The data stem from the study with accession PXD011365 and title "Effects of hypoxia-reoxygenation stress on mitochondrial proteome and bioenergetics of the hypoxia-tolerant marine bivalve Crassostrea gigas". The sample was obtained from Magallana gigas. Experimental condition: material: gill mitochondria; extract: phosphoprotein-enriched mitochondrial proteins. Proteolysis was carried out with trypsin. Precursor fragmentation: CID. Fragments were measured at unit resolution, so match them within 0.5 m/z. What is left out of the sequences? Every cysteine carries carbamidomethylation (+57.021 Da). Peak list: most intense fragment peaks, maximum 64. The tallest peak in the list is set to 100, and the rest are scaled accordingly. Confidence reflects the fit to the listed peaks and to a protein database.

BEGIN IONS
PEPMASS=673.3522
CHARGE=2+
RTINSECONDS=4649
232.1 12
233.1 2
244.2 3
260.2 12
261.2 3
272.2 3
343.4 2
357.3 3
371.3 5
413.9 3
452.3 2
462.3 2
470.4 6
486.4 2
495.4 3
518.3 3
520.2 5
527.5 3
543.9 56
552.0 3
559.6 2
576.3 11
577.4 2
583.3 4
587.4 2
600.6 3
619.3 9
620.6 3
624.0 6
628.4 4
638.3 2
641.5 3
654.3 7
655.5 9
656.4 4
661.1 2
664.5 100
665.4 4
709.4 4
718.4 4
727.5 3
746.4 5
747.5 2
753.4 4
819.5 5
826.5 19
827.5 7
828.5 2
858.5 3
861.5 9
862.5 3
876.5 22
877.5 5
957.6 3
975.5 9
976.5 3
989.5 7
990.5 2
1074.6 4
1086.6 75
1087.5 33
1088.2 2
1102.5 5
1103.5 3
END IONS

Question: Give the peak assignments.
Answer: precursor-H2O++ 664.5, y5 576.3, y8 861.5, y9 989.5, b6-NH3 654.3, y7 746.4, y10 1102.5, b5-NH3 583.3, b7-NH3 753.4, b3 357.3, y8 isotope 862.5, y10 isotope 1103.5, b2 244.2, y9 isotope 990.5, y7 isotope 747.5, y4 462.3, y5 isotope 577.4

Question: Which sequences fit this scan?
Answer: KDIQDAVNEVSK
Assignment confidence: almost certain, 99%

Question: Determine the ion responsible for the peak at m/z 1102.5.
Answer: m/z 1102.5 is labelled y10, which refers to the last 10 residues (IQDAVNEVSK), charge 1+.

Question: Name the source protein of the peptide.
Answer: Protein tweety homolog (A0A8W8MD49), residues 310 to 321 (not unique: other genes encoding it, 2).